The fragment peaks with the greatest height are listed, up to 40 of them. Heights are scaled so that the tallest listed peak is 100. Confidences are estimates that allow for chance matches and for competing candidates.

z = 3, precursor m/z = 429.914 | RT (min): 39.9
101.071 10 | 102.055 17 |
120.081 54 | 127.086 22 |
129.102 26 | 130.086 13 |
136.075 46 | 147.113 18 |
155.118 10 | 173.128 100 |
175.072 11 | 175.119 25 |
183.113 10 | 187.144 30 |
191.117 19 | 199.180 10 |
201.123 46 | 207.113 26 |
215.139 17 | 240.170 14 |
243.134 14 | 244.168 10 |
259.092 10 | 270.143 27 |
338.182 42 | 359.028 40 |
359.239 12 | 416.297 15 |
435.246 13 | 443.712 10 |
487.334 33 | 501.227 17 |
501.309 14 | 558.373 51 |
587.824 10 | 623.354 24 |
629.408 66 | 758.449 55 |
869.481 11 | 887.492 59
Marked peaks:
- 147.113: y1
- 416.297: y3
- 487.334: y4
- 244.168: y4^2
- 558.373: y5
- 629.408: y6
- 758.449: y7
- 887.492: y8
- 587.824: y11^2
- 201.123: b2
- 129.102: y1-H2O
- 130.086: y1-NH3
- 869.481: y8-H2O
- 435.246: y8-H2O^2
- 183.113: b2-H2O
- 270.143: b3-H2O
- 173.128: a2
- 175.072: internal SS
- 215.139: internal LE-CO
- 243.134: internal LE
- 259.092: internal EE
- 102.055: E immonium
Sequences that fit:
#1 LSSLEEAAALRK	very strong
PTMs: none
Theoretical neutral mass: 1286.7194 Da
Matched intensity: 60%
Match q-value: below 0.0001
Observed mass: 1286.720 Da

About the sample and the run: Material from Dreissena polymorpha was analysed. For digestion, trypsin was used. Data were collected on Q Exactive.